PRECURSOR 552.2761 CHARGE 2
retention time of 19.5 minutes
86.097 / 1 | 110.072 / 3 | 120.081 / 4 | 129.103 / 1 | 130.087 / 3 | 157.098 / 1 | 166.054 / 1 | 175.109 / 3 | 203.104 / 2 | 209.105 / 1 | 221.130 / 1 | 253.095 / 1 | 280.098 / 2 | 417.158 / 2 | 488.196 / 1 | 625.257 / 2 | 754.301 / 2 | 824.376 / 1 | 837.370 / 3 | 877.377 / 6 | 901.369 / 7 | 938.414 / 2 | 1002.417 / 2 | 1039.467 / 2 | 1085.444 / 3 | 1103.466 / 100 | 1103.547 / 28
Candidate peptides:
  IIHDTETKM(ox)	0.90
Modified residues: oxidation on M9 | Formula: C46H78N12O17S | Calculated monoisotopic mass: 1102.5329 Da | Explained intensity: 22% | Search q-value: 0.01 | From protein: Stress-70 protein, mitochondrial (HSPA9, P38646) | Location: 588-596 | Species: Homo sapiens
Interpreted peaks:
- immonium L/I, 86.097
- immonium H, 110.072
- y1, 166.054
- y7, 877.377
- p, 1103.547

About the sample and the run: Origin (species): Homo sapiens. Conditions of this sample: run type: fraction series; strain: SK-N-MC expressing HLA-A*02:01; material: cells; health: Ewing sarcoma; treatment: untreated; extract: HLA class I peptides (bb7.2 immunoprecipitation); fraction: 1. These are peptides measured without any protease digest. Mass spectrometer: Orbitrap Fusion.